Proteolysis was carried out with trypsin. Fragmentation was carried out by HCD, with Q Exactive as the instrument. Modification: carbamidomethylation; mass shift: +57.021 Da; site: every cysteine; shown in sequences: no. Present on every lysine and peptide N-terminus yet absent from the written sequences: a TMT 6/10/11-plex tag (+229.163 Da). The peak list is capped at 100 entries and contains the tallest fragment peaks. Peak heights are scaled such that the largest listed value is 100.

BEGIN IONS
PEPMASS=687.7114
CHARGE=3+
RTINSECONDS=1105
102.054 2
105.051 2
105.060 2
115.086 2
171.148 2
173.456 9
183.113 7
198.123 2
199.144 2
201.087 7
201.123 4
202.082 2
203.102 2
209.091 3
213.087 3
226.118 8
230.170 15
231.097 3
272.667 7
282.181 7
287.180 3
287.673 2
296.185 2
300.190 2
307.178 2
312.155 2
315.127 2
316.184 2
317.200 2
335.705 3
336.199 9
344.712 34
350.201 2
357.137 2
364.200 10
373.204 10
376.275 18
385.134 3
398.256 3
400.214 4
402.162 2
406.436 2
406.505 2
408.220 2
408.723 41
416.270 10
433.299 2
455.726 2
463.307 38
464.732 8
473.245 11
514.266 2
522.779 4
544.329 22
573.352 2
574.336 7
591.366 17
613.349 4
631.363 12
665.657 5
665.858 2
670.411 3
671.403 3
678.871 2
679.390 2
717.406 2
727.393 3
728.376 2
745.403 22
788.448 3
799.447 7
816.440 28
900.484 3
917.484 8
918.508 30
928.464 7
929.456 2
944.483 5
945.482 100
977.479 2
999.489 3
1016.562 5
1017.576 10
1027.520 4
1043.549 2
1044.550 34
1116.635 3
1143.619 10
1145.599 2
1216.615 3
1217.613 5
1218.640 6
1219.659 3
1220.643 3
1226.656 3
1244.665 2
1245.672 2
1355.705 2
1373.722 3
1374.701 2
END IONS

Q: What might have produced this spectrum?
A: SVQSNAEVVTEPQSK - 0.99

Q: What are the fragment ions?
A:
b7	945.482
y2	463.307
b8	1044.550
y4 2+	344.712
y6	918.508
b6	816.440
b3	544.329
b5	745.403
y1	376.275
y3	591.366
intact tag	230.170
b4	631.363
b2	416.270
b9	1143.619
y7	1017.576
y4-NH3 2+	336.199
a7	917.484
internal-PQ	226.118
internal-VT-H2O	183.113
y3-NH3	574.336
b7-NH3	928.464
internal-VVT-H2O	282.181
internal-AE	201.087
y5-H2O	799.447
a8	1016.562
internal-VT	201.123
b8-NH3	1027.520
b4-H2O	613.349
y3-H2O 2+	287.180
y8	1116.635
b2-H2O	398.256
a6	788.448
b10-H2O	1226.656
internal-TE-H2O	213.087
y4-H2O 2+	335.705
internal-TE	231.097
b5-H2O	727.393
y4-H2O	670.411
Imm-E	102.054
internal-SN	202.082
b5-NH3	728.376
b10 isotope	1245.672
internal-PQ-CO	198.123
b11-H2O	1355.705
internal-VV-CO	171.148
b10	1244.665
b1	317.200
a5	717.406
y3 2+	296.185
internal-SNAE	402.162
y3-H2O	573.352
internal-VV	199.144
y3-NH3 2+	287.673
internal-TE-CO	203.102
internal-NAE	315.127
internal-VVT	300.190

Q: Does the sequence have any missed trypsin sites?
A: No.

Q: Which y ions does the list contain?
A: y1, y2, y3, y4, y6, y7 and y8.

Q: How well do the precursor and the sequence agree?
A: Referenced to the computed m/z of 687.7125, the error is -1.5 ppm.

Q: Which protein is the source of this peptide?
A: Photosynthetic NDH subunit of lumenal location 5, chloroplastic (PNSL5, Q9ASS6), residues 73 to 87.